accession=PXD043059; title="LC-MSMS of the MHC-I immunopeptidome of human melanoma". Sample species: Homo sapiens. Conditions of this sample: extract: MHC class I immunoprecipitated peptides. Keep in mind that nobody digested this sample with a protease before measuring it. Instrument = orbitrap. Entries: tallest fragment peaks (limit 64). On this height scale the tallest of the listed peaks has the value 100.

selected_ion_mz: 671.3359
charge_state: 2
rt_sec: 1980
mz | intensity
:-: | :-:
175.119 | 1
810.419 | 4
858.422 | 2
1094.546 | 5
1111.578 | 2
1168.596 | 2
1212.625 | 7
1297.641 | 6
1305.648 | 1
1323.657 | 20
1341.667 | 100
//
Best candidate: ETPRWGSPQQR - 90%
Mods: none
Elemental formula: C57H88N20O18
Calculated monoisotopic mass: 1340.6585 Da
Precursor mass error: -1.0 ppm
Cleavages seen: 4 of 10
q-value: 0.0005
From protein: GRB2-associated-binding protein 2 (GAB2, Q9UQC2)
Species: Homo sapiens
Precursor neutral mass: 1340.657 Da
Residues the ladder does not order: P3-R4, W5-Q10
Peak labels: y1 175.119 | y7 858.422 | y9-NH3 1094.546 | y9 1111.578 | y10 1212.625 | precursor 1341.667